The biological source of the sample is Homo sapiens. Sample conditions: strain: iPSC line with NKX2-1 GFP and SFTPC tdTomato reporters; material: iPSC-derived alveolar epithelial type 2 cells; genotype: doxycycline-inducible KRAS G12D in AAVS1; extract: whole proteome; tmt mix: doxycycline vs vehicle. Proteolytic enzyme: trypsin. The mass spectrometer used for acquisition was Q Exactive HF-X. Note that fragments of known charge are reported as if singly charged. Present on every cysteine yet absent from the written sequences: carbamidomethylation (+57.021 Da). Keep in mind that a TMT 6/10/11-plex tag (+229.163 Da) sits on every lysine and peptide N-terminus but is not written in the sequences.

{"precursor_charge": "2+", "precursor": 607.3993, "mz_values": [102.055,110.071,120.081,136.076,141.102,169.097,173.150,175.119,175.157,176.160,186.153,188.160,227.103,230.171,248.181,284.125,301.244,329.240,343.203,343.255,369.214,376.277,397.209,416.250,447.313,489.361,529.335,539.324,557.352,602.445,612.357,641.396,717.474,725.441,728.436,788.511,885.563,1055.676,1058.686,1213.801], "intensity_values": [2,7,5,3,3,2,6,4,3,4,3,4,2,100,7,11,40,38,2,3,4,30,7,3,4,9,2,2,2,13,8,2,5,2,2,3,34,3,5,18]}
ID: VPADLLK (prob. 0.95)
Modifications: only the fixed ones | Error: -0.6 ppm | Share of listed intensity explained: 79% | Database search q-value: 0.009 | Precursor neutral mass: 1212.784 Da | Order taken from the database: none
Peak labels:
141.102 → int PA-28
169.097 → int PA
230.171 → intact tag
284.125 → int PAD
301.244 → a1
329.240 → b1
376.277 → y1
397.209 → int PADL
489.361 → y2
602.445 → y3
612.357 → b4
717.474 → y4
725.441 → b5
788.511 → y5
885.563 → y6
1213.801 → parent